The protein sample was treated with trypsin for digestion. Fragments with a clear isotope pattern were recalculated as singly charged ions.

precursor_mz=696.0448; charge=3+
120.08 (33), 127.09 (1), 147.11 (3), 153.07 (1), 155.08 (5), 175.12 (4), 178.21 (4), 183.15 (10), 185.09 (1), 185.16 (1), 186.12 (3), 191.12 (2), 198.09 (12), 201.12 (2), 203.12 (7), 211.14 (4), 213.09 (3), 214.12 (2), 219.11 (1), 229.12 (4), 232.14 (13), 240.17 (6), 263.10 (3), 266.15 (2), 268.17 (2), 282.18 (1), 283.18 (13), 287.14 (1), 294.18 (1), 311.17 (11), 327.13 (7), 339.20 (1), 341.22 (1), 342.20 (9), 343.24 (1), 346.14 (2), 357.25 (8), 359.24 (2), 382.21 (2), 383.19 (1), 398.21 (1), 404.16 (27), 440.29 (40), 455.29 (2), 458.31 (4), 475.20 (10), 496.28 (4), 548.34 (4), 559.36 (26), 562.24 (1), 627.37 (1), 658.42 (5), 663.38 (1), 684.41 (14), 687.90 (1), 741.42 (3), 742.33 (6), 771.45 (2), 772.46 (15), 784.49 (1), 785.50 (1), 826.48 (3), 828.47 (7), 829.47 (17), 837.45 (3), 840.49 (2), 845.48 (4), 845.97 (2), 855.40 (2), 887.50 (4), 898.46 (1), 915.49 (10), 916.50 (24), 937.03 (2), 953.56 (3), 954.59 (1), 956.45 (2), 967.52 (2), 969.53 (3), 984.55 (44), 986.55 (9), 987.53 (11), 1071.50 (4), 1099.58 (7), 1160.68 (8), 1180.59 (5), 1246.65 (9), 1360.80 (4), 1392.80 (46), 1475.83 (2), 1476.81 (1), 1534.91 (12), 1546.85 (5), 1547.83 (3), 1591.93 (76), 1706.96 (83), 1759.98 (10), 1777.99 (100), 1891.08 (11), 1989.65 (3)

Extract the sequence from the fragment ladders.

Precursor at m/z 696.0448 and 3+, hence neutral mass 2085.113 Da.

y ions read from the C-terminal end; the starting point is water plus a proton (19.018):
y1 175.12: +156.10 = R
y3 359.24: +184.12 = a gap (could be A + L/I, in either order)
y4 458.31: +99.07 = V
y5 559.36: +101.05 = T
y6 658.42: +99.06 = V
y7 772.46: +114.04 = N
y8 887.50: +115.04 = D
y9 984.55: +97.05 = P
y10 1099.58: +115.03 = D
y11 1246.65: +147.07 = F
Remainder from the last y ion to MH+: 839.47 = an unassigned stretch

b ladder, starting at 1.007 for a proton, read from the N-terminus:
b2 229.12: +228.11 = a gap (could be D + L/I, or E + V, or M + P, in either order)
b3 342.20: +113.08 = L/I
b4 455.29: +113.09 = L/I
b6 627.37: +172.08 = a gap (could be A + T, in either order)
b7 741.42: +114.05 = N
b8 840.49: +99.07 = V

Reading, N- to C-terminus: <gap 228.11>LL<gap 172.08>NVFDPDNVTV<gap 184.12>R (unresolved stretches are given as masses). Any L could be I.

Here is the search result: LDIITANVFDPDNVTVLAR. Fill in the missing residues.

Gap 228.11 -> LD (228.111)
Gap 172.08 -> TA (172.085)
Gap 184.12 -> LA (184.121)
The peptide's calculated mass is 2085.111 Da.

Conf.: confident
Peak annotations:
984.55,y9+
120.08,F immonium
559.36,y5+
772.46,y7+
1246.65,y11+
342.20,b3+
1099.58,y10+
327.13,int(PDN)
658.42,y6+
229.12,b2+
887.50,y8+
458.31,y4+
175.12,y1+
741.42,b7+
967.52,y9-NH3+
840.49,b8+
201.12,a2+
359.24,y3+
455.29,b4+
287.14,int(TAN)
627.37,b6+